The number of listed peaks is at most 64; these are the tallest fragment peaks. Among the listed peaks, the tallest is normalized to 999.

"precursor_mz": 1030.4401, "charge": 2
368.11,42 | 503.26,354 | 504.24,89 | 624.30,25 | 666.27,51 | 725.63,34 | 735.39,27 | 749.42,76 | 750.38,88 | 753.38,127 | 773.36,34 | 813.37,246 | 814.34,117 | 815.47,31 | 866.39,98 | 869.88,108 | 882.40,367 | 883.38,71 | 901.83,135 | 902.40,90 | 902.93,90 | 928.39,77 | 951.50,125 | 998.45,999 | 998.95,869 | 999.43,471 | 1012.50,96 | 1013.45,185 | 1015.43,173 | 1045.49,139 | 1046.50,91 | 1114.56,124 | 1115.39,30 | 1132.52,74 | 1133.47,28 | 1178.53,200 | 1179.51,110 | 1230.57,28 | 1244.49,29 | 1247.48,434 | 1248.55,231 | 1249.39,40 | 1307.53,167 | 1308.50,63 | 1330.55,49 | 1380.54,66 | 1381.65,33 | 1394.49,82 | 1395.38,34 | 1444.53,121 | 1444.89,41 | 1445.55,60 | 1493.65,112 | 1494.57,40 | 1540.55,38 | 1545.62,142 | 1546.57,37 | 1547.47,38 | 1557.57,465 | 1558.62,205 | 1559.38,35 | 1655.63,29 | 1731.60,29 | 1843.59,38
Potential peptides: {"SAVAGETHEYSDM(ox)YPGMAK": "99%"}
Modifications: oxidation on M13
Formula: C87H130N22O32S2
Explained intensity: 68%
Organism: Acidithiobacillus caldus
Precursor neutral mass: 2058.866 Da
Interpreted peaks: b5-H2O (368.11), y5 (503.26), y5 M+1 (504.24), b12 2+ (624.30), y6 (666.27), b8-H2O (735.39), b8 (753.38), y13 2+ (773.36), y7 (813.37), y7 M+1 (814.34), y15 2+ (866.39), b9 (882.40), b9 M+1 (883.38), y16 2+ (901.83), y8 (928.39), y17 2+ (951.50), y9-NH3 (998.45), y9 (1015.43), b10 (1045.49), b10 M+1 (1046.50), b11-H2O (1114.56), b11-H2O M+1 (1115.39), b11 (1132.52), b11 M+1 (1133.47), y10 (1178.53), y10 M+1 (1179.51), b12 (1247.48), b12 M+1 (1248.55), y11 (1307.53), y11 M+1 (1308.50), b13 (1394.49), b13 M+1 (1395.38), y12 (1444.53), b14-NH3 (1540.55), y13 (1545.62), y13 M+1 (1546.57), b14 (1557.57), b14 M+1 (1558.62), y15 (1731.60)

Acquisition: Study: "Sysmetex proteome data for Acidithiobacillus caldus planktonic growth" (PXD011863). The biological material was derived from Acidithiobacillus caldus. Sample conditions: material: planktonic cells. Proteolytic enzyme: trypsin. Spectra were acquired on LTQ Orbitrap Elite. The fragment scans are low resolution (about ±0.5 m/z).